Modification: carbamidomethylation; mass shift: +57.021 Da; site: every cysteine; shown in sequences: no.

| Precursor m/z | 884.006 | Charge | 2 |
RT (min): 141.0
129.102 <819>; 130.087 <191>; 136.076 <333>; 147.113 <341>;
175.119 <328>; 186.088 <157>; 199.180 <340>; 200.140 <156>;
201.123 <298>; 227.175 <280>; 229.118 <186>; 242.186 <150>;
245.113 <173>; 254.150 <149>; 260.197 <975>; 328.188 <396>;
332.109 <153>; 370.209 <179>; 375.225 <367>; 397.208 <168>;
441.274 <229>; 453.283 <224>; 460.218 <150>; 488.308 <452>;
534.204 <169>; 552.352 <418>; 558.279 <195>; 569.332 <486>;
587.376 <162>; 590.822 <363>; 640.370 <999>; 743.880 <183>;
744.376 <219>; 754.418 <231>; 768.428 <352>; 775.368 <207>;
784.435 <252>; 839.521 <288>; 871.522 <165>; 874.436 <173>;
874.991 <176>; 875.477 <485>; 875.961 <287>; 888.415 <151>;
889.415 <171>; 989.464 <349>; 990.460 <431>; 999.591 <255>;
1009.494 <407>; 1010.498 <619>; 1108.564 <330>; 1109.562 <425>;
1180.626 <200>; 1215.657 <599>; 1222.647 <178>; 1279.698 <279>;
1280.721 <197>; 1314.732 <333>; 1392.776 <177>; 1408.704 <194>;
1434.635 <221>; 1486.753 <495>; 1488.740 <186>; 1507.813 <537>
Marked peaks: no ion series assigned
Proposed peptides: unidentified
Precursor neutral mass: 1765.997 Da

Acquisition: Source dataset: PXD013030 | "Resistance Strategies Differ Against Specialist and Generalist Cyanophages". The protease here was trypsin. Precursors were fragmented using HCD; instrument: Q Exactive.